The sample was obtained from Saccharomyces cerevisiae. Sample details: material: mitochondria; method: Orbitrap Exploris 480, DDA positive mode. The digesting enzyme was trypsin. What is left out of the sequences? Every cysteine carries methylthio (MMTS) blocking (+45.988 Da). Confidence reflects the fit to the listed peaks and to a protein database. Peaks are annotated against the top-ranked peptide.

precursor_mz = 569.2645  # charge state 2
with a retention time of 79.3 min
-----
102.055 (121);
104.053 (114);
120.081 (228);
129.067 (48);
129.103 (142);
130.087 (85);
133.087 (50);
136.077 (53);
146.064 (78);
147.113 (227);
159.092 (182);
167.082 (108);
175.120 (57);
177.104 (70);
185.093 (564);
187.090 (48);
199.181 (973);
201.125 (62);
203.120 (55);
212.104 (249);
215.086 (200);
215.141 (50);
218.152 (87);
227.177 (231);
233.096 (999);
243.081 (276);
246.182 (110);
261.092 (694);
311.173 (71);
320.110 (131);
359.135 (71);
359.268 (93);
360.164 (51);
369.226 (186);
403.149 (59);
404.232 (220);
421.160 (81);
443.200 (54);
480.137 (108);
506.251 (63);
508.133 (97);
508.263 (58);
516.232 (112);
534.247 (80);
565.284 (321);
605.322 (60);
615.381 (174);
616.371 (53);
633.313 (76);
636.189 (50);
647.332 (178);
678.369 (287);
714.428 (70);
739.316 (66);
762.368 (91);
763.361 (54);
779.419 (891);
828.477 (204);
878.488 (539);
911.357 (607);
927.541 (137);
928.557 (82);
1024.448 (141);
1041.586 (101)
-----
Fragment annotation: 147.11 = y1 +K; 218.15 = y2 +A; 404.23 = y3 +W; 647.33 = y5 +GW; 762.37 = y6 +D; 911.36 = y7 +C; 1024.45 = y8 +L; 227.18 = b2 +LL; 129.10 = y1-18; 130.09 = y1-17; 201.13 = y2-17; 199.18 = a2; 359.14 = int DGW; 508.13 = int CDGW; 159.09 = imm. W
Assignment: LLCDGWWAK
Conf.: secure, 99%
Modifications: only the fixed ones; Calculated monoisotopic mass: 1136.5147 Da; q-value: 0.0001; Stretches of unproven order: G5-W6